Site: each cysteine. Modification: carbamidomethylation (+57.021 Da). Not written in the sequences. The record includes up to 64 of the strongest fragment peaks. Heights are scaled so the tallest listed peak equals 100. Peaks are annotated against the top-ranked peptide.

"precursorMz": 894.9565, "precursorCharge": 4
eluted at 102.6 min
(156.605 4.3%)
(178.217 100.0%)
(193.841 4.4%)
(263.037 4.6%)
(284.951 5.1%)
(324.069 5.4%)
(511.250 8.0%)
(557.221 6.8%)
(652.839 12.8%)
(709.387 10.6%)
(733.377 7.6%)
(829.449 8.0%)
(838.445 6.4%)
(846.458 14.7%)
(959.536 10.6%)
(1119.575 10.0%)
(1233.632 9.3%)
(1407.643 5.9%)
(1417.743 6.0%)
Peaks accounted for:
  511.250 b(8)(2+)
  557.221 internal PSQED
  652.839 b(11)(2+)
  709.387 b(12)(2+)
  733.377 y(5)
  829.449 y(6)-NH3
  846.458 y(6)
  959.536 y(7)
  1119.575 y(8)
  1233.632 y(9)
  1417.743 b(12)
Top candidate: HYLDQLNHILGILGSPSQEDLNCIINMK(+114.04)AR - 90%
Precursor mass error: -0.2 ppm
Intensity explained: 43%
Species: Homo sapiens
Neutral mass: 3575.797 Da
Stretches of unproven order: H1-H8, I9-G11, L13-L21, N26-R30

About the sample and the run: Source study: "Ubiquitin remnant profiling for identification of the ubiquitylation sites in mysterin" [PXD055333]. The sample under study is from Homo sapiens. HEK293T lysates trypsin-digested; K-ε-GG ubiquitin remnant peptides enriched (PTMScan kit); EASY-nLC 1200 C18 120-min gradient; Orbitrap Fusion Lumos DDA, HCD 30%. Conditions of this sample: strain: HEK293T; material: cells; genotype: mysterin RING finger mutant (H4014N) overexpression; extract: K-ε-GG ubiquitin remnant peptide enrichment. Protease used: trypsin. Fragmentation was carried out by HCD, with Orbitrap Fusion Lumos as the instrument.